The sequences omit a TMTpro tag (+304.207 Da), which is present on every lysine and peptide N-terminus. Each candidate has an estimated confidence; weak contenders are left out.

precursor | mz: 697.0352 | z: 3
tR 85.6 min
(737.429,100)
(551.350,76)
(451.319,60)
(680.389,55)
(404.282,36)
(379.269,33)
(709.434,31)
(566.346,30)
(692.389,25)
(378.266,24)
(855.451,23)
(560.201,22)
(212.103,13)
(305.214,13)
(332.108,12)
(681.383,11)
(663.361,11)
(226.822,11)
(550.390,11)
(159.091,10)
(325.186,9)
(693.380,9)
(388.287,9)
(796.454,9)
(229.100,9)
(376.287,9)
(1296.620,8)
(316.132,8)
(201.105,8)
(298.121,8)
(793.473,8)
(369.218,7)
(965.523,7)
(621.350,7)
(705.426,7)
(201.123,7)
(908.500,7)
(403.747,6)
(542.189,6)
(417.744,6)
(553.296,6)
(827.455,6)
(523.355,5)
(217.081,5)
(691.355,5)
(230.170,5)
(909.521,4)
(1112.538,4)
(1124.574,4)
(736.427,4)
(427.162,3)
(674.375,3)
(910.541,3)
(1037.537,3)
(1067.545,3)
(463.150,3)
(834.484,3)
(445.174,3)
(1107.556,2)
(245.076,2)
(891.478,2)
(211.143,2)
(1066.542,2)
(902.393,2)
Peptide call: VFWPMSEDINDK
Reliability: 99%
Modifications: only the fixed ones
Chemical formula: C83[13C]14H147N17[15N]4O27S
Monoisotopic mass: 2088.0847 Da
Precursor mass error: -0.4 ppm
Cleavages seen: 11 of 11
Protein match: Potassium voltage-gated channel, shaker-related subfamily, beta member (Bd3502, Q6MHN8)
Protein positions: 87-98
Organism: Bdellovibrio bacteriovorus
Measured neutral mass: 2088.084 Da
Stretches of unproven order: none
Fragment matches: 451.319 (y1 +K), 566.346 (y2 +D), 680.389 (y3 +N), 793.473 (y4 +I), 908.500 (y5 +D), 1037.537 (y6 +E), 1124.574 (y7 +S), 404.282 (b1 +V), 551.350 (b2 +F), 737.429 (b3 +W), 834.484 (b4 +P), 965.523 (b5 +M), 1296.620 (b8 +SED), 663.361 (y3-NH3), 891.478 (y5-NH3), 1107.556 (y7-NH3), 376.287 (a1), 523.355 (a2), 709.434 (a3), 691.355 (precursor-NH3+++), 201.105 (internal PM-CO), 217.081 (internal SE), 229.100 (internal PM), 245.076 (internal ED), 298.121 (internal PMS-H2O), 316.132 (internal PMS), 332.108 (internal SED), 445.174 (internal PMSE), 463.150 (internal MSED), 560.201 (internal PMSED), 159.091 (imm W), 305.214 (whole tag)
Likely also present: GGTTAYPNLLDMVK/3 at m/z 696.73, with 550.390 (y2), 621.350 (b4), 692.389 (b5), 796.454 (y4), 855.451 (b6), 1066.542 (b8)

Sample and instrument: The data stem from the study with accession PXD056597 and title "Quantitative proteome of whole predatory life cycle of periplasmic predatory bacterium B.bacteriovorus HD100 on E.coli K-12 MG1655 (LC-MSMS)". The sample analysed here came from Bdellovibrio bacteriovorus HD100. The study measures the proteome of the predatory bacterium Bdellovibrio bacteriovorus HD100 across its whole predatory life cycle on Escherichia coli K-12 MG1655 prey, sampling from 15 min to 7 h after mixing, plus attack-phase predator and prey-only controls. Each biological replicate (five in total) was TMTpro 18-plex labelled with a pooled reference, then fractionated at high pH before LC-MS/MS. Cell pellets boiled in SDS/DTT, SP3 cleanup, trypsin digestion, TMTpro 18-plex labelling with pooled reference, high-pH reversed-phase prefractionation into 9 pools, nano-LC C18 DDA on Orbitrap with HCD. Sample conditions: strain: HD100 and K-12 MG1655; material: cell pellet; genotype: wild type; medium: Ca/HEPES buffer. Cleavage enzyme: trypsin. Instrument used: Orbitrap Fusion Lumos.